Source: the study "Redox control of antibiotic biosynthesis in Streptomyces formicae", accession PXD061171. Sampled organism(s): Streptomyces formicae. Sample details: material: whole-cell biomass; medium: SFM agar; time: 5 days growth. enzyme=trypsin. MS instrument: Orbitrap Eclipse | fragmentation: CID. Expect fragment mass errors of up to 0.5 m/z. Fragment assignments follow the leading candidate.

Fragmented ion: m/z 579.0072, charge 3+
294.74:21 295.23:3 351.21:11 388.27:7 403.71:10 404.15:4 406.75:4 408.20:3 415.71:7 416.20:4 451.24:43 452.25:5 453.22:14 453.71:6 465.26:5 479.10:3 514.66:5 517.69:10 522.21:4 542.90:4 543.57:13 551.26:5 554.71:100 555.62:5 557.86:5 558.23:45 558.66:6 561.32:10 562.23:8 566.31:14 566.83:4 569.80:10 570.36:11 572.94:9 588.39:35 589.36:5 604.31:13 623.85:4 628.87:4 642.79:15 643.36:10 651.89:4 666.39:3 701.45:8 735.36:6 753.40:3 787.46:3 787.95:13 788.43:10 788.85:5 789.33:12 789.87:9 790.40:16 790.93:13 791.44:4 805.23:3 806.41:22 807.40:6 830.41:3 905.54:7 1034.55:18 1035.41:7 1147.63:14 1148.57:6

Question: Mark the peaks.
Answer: {"y2²⁺": 294.74, "y3²⁺": 351.21, "b5²⁺": 403.71, "y4²⁺": 415.71, "y1": 451.24, "y1+i": 452.25, "b6²⁺": 453.22, "y5²⁺": 465.26, "b7²⁺": 517.69, "y7²⁺": 566.31, "y2-H2O": 570.36, "precursor-H2O³⁺": 572.94, "y2": 588.39, "y2+i": 589.36, "b3": 604.31, "y8²⁺": 623.85, "b9²⁺": 642.79, "y3": 701.45, "b4": 735.36, "b5-H2O": 788.43, "b5": 806.41, "b5+i": 807.40, "y4": 830.41, "b6": 905.54, "b7": 1034.55, "b7+i": 1035.41, "b8": 1147.63, "b8+i": 1148.57}

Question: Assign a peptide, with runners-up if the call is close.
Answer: (tmtpro)-LADMAVELHK(tmtpro)
Chance of being right: 0.99

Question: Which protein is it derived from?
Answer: Glutaryl-CoA dehydrogenase (KY5_1637c, A0A291Q586), residues 299 to 308.

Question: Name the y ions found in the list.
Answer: y1, y2, y3, y4, y5, y7 and y8.

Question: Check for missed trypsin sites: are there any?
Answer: No site was missed.